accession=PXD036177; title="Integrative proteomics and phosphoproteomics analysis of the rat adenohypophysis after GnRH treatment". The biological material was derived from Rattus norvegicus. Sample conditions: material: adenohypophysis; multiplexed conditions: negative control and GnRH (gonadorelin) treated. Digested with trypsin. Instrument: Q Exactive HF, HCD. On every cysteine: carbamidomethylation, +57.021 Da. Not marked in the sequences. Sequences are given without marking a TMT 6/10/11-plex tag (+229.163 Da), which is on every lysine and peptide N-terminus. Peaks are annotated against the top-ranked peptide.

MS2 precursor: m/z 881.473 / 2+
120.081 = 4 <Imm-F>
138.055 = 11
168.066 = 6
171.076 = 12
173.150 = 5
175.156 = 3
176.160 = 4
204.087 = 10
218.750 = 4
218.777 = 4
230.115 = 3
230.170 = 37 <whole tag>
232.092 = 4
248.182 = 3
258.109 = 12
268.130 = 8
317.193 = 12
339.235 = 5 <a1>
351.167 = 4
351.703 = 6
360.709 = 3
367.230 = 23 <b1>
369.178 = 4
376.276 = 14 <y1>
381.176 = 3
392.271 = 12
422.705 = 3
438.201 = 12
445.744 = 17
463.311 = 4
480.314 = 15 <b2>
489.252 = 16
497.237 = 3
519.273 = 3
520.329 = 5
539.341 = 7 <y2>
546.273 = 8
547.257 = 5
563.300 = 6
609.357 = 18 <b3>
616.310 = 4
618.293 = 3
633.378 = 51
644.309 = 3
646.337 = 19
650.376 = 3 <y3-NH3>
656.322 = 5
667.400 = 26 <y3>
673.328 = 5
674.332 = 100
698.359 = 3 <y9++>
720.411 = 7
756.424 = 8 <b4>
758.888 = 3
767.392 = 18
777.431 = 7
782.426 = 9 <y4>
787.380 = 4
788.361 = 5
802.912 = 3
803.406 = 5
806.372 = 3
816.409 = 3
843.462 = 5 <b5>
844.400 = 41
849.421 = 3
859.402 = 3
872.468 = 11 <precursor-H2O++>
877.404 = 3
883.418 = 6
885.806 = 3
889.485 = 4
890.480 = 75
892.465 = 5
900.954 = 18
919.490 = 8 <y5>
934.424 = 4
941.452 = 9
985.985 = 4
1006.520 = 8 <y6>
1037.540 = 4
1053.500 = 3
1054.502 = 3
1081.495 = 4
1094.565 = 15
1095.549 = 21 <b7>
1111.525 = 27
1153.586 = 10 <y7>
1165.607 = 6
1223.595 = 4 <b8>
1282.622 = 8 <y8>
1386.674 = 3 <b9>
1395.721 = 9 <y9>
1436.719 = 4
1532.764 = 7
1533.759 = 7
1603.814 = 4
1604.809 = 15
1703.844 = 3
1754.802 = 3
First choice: HLEFSHDQYK
P(correct): 99%
Alternative assignments: -
Elemental formula: C75[13C]8H122N18[15N]2O22
Theoretical neutral mass: 1760.9252 Da
Cleavages seen: 9 of 9
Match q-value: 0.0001
Source protein: N-acetylneuraminate-9-phosphate synthase (Nans, A0A8I6GKW3)
Location: 87-96
Neutral mass: 1760.931 Da